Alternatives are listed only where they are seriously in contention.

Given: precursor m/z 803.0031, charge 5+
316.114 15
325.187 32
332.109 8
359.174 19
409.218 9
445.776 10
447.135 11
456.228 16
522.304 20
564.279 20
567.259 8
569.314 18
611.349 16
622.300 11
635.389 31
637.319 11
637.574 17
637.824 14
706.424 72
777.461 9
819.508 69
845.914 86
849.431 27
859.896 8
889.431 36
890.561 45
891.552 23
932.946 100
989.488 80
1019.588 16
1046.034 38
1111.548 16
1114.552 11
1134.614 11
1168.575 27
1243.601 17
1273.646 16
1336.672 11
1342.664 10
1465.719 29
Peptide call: TVAHLLALAEDSDEPINMLISSPGGHVESGDMIHDVIK
Confidence: 99%
Modifications: none; Precursor mass error: +0.6 ppm; Matched intensity: 87%; Cleavages seen: 21 of 37; Protein's organism: Paracoccus denitrificans; Observed mass: 4009.979 Da
Annotation: y18^2+ (932.946), y16^2+ (845.914), y19^2+ (989.488), b7 (706.424), b8 (819.508), y20^2+ (1046.034), y17^2+ (889.431), internal-PIN (325.187), b6 (635.389), b14 (1465.719), y22^2+ (1168.575), y24^3+ (849.431), b5 (522.304), y16^3+ (564.279), internal-INM (359.174), internal-PINML (569.314), y11 (1243.601), internal-PINM (456.228), b10 (1019.588), y21^2+ (1111.548), y24^2+ (1273.646), y5 (611.349), internal-AED (316.114), y11^2+ (622.300), b11 (1134.614), internal-EDSD (447.135), b13 (1336.672), y10 (1114.552), b9^2+ (445.776), y12 (1342.664), b4 (409.218), internal-EDS (332.109)

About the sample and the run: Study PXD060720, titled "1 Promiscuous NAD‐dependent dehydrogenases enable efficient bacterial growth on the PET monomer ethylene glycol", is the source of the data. Species of origin: Paracoccus denitrificans SD1. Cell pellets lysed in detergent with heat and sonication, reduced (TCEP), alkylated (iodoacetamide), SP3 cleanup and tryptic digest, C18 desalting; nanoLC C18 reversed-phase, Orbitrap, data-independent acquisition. Experimental condition: material: cells. The proteins had been digested by trypsin. Tandem mass spectra were obtained on Orbitrap Exploris 480 by means of HCD fragmentation.